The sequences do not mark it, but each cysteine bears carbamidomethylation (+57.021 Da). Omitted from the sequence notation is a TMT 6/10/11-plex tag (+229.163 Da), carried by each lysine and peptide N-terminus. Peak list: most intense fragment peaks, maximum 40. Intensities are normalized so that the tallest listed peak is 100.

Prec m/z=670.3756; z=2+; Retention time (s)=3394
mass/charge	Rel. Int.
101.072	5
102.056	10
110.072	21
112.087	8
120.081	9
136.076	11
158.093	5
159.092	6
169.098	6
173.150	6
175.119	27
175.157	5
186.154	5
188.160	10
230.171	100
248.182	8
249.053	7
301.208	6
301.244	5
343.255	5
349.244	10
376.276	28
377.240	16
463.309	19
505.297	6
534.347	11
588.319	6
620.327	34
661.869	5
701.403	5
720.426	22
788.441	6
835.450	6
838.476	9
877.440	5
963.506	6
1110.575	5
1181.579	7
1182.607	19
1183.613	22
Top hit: FQDWASK
Probability: 99%
Chemical formula: C57[13C]8H96N12[15N]2O16 | Mass error: +2.1 ppm | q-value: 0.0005 | Observed mass: 1338.737 Da
Peak identities:
101.072,Q immonium
120.081,F immonium
159.092,W immonium
230.171,whole tag
349.244,a1
376.276,y1
377.240,b1
463.309,y2
505.297,b2
534.347,y3
620.327,b3
661.869,parent-NH3++
720.426,y4
835.450,y5
877.440,b5
963.506,y6

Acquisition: Species: Oreochromis niloticus niloticus. The sample: fraction: 5. The protein sample was treated with trypsin for digestion. The instrument was Q Exactive, and the fragmentation method was HCD.